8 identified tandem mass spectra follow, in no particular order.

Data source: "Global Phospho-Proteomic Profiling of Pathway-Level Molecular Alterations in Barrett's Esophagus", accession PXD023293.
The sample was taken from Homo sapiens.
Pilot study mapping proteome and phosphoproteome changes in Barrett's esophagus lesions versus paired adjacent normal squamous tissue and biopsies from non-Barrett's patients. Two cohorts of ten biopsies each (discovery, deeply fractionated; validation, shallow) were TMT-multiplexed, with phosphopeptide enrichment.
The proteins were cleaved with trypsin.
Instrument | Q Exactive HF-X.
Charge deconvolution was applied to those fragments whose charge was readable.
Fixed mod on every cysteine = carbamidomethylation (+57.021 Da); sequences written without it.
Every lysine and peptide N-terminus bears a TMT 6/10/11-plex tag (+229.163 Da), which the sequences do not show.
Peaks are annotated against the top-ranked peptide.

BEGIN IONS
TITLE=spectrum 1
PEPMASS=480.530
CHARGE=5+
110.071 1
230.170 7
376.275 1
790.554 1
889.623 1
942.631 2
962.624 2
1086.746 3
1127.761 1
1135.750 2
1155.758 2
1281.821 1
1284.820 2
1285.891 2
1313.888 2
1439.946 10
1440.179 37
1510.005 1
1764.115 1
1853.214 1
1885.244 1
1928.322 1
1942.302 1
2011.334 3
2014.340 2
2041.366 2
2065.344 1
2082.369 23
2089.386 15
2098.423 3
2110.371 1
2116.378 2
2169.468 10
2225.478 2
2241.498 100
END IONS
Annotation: 376.275 -> y1 +K, 790.554 -> y3 +GK, 889.623 -> y4 +V, 1928.322 -> y10, 2098.423 -> y12 +AV, 1313.888 -> b7, 1510.005 -> b9 +PV, 1285.891 -> a7, 230.170 -> intact tag
Shortlist:
- AAVAGKKPVVGKK | probable
Explained intensity: 8% | Precursor neutral mass: 2397.614 Da

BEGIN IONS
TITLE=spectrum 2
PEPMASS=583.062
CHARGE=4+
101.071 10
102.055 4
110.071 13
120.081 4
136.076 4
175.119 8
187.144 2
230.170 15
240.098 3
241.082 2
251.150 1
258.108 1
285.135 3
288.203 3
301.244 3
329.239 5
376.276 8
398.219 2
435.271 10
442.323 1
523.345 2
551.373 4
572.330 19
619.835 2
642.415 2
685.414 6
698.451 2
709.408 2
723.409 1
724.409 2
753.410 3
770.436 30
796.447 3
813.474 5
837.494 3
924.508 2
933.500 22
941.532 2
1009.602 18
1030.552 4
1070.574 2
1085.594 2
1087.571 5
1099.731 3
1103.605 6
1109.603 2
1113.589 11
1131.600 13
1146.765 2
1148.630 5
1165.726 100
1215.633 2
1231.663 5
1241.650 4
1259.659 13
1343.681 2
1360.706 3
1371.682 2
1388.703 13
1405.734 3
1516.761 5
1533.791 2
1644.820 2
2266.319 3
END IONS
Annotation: 175.119 -> y1 +R, 288.203 -> y2 +I, 435.271 -> y3 +F, 572.330 -> y4 +H, 685.414 -> y5 +L, 813.474 -> y6 +Q, 941.532 -> y7 +Q, 1070.574 -> y8 +E, 770.436 -> b5, 933.500 -> b6 +Y, 1030.552 -> b7 +P, 1131.600 -> b8 +T, 1259.659 -> b9 +Q, 1388.703 -> b10 +E, 1516.761 -> b11 +Q, 1644.820 -> b12 +Q, 796.447 -> y6-NH3, 924.508 -> y7-NH3, 753.410 -> b5-NH3, 1113.589 -> b8-H2O, 1241.650 -> b9-H2O, 1371.682 -> b10-NH3, 1103.605 -> a8, 1231.663 -> a9, 1360.706 -> a10, 240.098 -> internal-QE-H2O, 251.150 -> internal-LH, 258.108 -> internal-QE, 285.135 -> internal-HF, 398.219 -> internal-LHF, 101.071 -> Imm-Q, 102.055 -> Imm-E, 110.071 -> Imm-H, 120.081 -> Imm-F, 136.076 -> Imm-Y, 230.170 -> intact tag
Shortlist:
- ARPTDYPTQEQQLHFIR | secure
Explained intensity: 57% | Precursor neutral mass: 2328.219 Da

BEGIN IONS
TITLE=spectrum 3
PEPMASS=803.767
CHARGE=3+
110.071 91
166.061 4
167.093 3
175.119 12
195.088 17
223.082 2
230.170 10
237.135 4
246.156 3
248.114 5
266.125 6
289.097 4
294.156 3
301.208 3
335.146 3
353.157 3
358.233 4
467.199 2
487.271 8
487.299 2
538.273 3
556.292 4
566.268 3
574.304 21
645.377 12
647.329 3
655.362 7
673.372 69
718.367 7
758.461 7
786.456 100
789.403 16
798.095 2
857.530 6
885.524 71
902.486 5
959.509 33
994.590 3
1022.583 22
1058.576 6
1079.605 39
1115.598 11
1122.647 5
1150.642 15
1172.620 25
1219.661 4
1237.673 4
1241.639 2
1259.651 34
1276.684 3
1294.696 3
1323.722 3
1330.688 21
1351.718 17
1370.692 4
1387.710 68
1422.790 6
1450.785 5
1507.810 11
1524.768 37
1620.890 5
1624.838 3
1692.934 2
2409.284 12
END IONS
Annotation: 175.119 -> y1 +R, 246.156 -> y2 +A, 487.299 -> y4 +QI, 647.329 -> y5 +C, 718.367 -> y6 +A, 789.403 -> y7 +A, 902.486 -> y8 +L, 959.509 -> y9 +G, 1058.576 -> y10 +V, 1115.598 -> y11 +G, 1172.620 -> y12 +G, 1259.651 -> y13 +S, 1330.688 -> y14 +A, 1387.710 -> y15 +G, 1524.768 -> y16 +H, 301.208 -> b1 +A, 358.233 -> b2 +G, 487.271 -> b3 +E, 574.304 -> b4 +S, 673.372 -> b5 +V, 786.456 -> b6 +L, 885.524 -> b7 +V, 1022.583 -> b8 +H, 1079.605 -> b9 +G, 1150.642 -> b10 +A, 1237.673 -> b11 +S, 1294.696 -> b12 +G, 1351.718 -> b13 +G, 1450.785 -> b14 +V, 1507.810 -> b15 +G, 1620.890 -> b16 +L, 1241.639 -> y13-H2O, 1370.692 -> y15-NH3, 556.292 -> b4-H2O, 655.362 -> b5-H2O, 1219.661 -> b11-H2O, 1276.684 -> b12-H2O, 645.377 -> a5, 758.461 -> a6, 857.530 -> a7, 994.590 -> a8, 1122.647 -> a10, 1323.722 -> a13, 1422.790 -> a14, 798.095 -> p-NH3^3, 2409.284 -> p, 167.093 -> internal-HG-CO, 195.088 -> internal-HG, 237.135 -> internal-VH, 266.125 -> internal-HGA, 289.097 -> internal-CQ, 294.156 -> internal-VHG, 353.157 -> internal-HGAS, 110.071 -> Imm-H, 230.170 -> intact tag
Shortlist:
- AGESVLVHGASGGVGLAACQIAR | secure
Explained intensity: 97% | Precursor neutral mass: 2408.279 Da

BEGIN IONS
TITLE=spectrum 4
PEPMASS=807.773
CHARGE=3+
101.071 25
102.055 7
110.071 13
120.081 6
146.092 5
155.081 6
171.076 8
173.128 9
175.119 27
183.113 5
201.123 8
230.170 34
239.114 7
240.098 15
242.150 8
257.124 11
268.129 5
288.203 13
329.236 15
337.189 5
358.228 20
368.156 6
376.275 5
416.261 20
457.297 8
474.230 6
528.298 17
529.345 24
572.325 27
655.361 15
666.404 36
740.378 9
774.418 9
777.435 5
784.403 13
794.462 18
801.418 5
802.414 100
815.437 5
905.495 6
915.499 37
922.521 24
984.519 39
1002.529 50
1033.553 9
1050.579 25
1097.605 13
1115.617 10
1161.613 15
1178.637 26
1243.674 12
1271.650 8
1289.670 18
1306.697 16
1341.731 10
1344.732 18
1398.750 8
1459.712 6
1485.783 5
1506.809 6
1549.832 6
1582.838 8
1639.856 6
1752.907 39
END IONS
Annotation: 175.119 -> y1 +R, 288.203 -> y2 +L, 416.261 -> y3 +Q, 529.345 -> y4 +L, 666.404 -> y5 +H, 794.462 -> y6 +Q, 922.521 -> y7 +Q, 1050.579 -> y8 +Q, 1178.637 -> y9 +Q, 1306.697 -> y10 +Q, 1506.809 -> y12 +SL, 329.236 -> b1 +V, 457.297 -> b2 +Q, 572.325 -> b3 +D, 802.414 -> b5 +TE, 915.499 -> b6 +I, 1002.529 -> b7 +S, 1115.617 -> b8 +L, 1243.674 -> b9 +Q, 777.435 -> y6-NH3, 905.495 -> y7-NH3, 1033.553 -> y8-NH3, 1161.613 -> y9-NH3, 1289.670 -> y10-NH3, 655.361 -> b4-H2O, 784.403 -> b5-H2O, 984.519 -> b7-H2O, 1097.605 -> b8-H2O, 774.418 -> a5, 173.128 -> internal-IS-CO, 183.113 -> internal-IS-H2O, 201.123 -> internal-IS, 242.150 -> internal-LQ, 257.124 -> internal-QQ, 101.071 -> Imm-Q, 102.055 -> Imm-E, 110.071 -> Imm-H, 230.170 -> intact tag
Shortlist:
- VQDTEISLQQQQQHLQLR | secure
Explained intensity: 76% | Precursor neutral mass: 2420.297 Da

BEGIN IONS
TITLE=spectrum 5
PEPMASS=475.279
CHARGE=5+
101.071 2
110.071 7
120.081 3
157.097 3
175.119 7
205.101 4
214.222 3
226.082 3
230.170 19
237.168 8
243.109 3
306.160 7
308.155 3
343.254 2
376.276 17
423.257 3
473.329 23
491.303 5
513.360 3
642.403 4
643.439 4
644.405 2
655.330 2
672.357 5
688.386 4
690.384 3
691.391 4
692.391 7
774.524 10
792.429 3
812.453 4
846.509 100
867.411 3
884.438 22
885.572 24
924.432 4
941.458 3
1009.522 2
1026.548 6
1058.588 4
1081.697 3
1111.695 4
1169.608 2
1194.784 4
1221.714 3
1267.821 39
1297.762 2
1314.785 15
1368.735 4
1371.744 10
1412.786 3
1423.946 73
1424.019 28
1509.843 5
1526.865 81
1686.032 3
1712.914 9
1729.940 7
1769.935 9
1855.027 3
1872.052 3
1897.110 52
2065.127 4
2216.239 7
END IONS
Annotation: 376.276 -> y1 +K, 473.329 -> y2 +P, 237.168 -> y2^2, 643.439 -> y4 +GL, 1314.785 -> y9, 1526.865 -> y11 +PD, 846.509 -> b4, 1058.588 -> b6 +PD, 1729.940 -> b11, 1297.762 -> y9-NH3, 1412.786 -> y10-NH3, 1509.843 -> y11-NH3, 1712.914 -> b11-NH3, 1769.935 -> b12-NH3, 672.357 -> internal-PDRFR, 120.081 -> Imm-F, 230.170 -> intact tag
Shortlist:
- SGKDPDRFRPDGLPK | probable
Explained intensity: 44% | Precursor neutral mass: 2371.359 Da

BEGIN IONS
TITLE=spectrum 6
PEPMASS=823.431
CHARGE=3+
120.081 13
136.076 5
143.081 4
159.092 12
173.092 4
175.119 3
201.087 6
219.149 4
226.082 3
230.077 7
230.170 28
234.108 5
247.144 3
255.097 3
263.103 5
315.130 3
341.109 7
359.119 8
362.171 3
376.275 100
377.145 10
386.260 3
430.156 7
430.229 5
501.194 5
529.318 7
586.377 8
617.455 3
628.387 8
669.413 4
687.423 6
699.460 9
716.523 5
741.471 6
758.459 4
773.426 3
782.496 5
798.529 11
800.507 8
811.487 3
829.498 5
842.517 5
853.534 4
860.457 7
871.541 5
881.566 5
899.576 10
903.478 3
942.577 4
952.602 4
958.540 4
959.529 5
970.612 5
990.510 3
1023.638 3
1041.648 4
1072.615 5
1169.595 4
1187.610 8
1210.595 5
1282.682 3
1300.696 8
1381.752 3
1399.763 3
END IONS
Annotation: 175.119 -> y1 +R, 773.426 -> y8, 860.457 -> y9 +S, 959.529 -> y10 +V, 1072.615 -> y11 +L, 903.478 -> b6, 990.510 -> b7 +S, 1210.595 -> b9 +YG, 120.081 -> Imm-F, 136.076 -> Imm-Y, 159.092 -> Imm-W, 230.170 -> intact tag
Shortlist:
- FSPNLDSYGWLVSGGQSGLVR | probable
Explained intensity: 20% | Precursor neutral mass: 2467.271 Da

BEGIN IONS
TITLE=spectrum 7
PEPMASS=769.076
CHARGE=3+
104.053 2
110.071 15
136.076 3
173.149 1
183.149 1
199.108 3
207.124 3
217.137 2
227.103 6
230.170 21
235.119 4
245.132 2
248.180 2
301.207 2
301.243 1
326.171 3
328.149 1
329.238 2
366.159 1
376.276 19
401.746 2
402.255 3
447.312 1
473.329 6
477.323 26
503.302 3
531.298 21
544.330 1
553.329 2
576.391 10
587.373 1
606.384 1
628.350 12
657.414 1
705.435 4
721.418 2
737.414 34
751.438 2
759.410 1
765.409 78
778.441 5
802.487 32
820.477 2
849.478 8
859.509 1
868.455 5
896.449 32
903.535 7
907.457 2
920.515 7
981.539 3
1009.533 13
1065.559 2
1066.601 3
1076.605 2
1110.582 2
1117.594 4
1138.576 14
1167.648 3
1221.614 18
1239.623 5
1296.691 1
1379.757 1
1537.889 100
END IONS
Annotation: 376.276 -> y1 +K, 477.323 -> y2 +T, 576.391 -> y3 +V, 705.435 -> y4 +E, 802.487 -> y5 +P, 401.746 -> y5^2, 903.535 -> y6 +T, 1066.601 -> y7 +Y, 1167.648 -> y8 +T, 1296.691 -> y9 +E, 301.207 -> b1 +A, 402.255 -> b2 +T, 531.298 -> b3 +E, 628.350 -> b4 +P, 765.409 -> b5 +H, 896.449 -> b6 +M, 1009.533 -> b7 +L, 1138.576 -> b8 +E, 1239.623 -> b9 +T, 1221.614 -> b9-H2O, 503.302 -> a3, 737.414 -> a5, 868.455 -> a6, 981.539 -> a7, 1110.582 -> a8, 199.108 -> internal-TP, 207.124 -> internal-PH-CO, 217.137 -> internal-ML-CO, 227.103 -> internal-EP, 235.119 -> internal-PH, 245.132 -> internal-ML, 326.171 -> internal-PEV, 328.149 -> internal-TEP, 366.159 -> internal-PHM, 104.053 -> Imm-M, 110.071 -> Imm-H, 136.076 -> Imm-Y, 230.170 -> intact tag
Shortlist:
- ATEPHMLETYTPEVTK | secure
Explained intensity: 72% | Precursor neutral mass: 2304.206 Da

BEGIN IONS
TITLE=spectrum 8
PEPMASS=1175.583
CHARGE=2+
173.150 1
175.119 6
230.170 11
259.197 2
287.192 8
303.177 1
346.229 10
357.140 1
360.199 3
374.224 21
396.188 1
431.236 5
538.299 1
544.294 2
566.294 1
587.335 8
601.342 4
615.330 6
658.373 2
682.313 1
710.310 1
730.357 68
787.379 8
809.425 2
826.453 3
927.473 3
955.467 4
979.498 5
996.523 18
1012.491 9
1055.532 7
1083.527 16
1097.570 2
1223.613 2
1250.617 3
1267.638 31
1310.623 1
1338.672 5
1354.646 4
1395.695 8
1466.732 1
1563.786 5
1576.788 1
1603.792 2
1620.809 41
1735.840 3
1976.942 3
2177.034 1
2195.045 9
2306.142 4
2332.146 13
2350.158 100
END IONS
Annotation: 175.119 -> y1 +R, 1310.623 -> y11, 1563.786 -> y13 +RP, 1620.809 -> y14 +G, 287.192 -> b1 +G, 544.294 -> b4 +GEA, 730.357 -> b6 +EG, 787.379 -> b7 +G, 1603.792 -> y14-NH3, 955.467 -> b17-H2O^2, 259.197 -> a1, 2350.158 -> p, 357.140 -> internal-PGDS, 230.170 -> intact tag
Shortlist:
- GGEAEGGRPGDSTLEERTFR | probable
Explained intensity: 54% | Precursor neutral mass: 2349.151 Da